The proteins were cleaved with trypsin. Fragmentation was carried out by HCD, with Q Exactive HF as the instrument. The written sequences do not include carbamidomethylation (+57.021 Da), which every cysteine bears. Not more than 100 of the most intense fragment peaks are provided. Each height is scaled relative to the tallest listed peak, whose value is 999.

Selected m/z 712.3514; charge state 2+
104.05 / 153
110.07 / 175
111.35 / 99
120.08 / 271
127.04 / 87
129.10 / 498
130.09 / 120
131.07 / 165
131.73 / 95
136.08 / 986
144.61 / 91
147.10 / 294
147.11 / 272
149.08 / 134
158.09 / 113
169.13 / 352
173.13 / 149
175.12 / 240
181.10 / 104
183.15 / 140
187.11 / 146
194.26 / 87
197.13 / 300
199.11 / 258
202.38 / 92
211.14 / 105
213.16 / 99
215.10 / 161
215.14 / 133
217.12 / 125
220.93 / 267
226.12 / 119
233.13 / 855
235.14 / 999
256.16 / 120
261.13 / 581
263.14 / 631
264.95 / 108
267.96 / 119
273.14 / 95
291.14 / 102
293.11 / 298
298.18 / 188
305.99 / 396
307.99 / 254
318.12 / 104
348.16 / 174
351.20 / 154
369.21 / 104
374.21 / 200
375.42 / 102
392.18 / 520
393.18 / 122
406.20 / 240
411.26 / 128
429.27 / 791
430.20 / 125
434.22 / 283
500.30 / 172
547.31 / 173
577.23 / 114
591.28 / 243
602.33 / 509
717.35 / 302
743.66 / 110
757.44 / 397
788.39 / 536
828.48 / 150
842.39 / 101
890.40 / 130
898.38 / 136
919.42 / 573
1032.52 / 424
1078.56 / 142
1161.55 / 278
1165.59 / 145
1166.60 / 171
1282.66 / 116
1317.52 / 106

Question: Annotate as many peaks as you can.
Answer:
175.12 y1 +R
374.21 y3 +AQ
602.33 y5 +VE
717.35 y6 +D
788.39 y7 +A
919.42 y8 +M
1032.52 y9 +L
1161.55 y10 +E
263.14 b2 +VY
392.18 b3 +E
158.09 y1-17
235.14 a2
406.20 internal-YEL
104.05 imm M
136.08 imm Y

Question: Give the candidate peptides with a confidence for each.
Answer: VYELMADVEAQR
Certainty: 0.99

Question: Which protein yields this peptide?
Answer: Uncharacterized protein (CHLRE_09g392282v5, A0A2K3DE97), residues 780 to 791.

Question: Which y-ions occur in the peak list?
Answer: y1, y3, y5, y6, y7, y8, y9 and y10.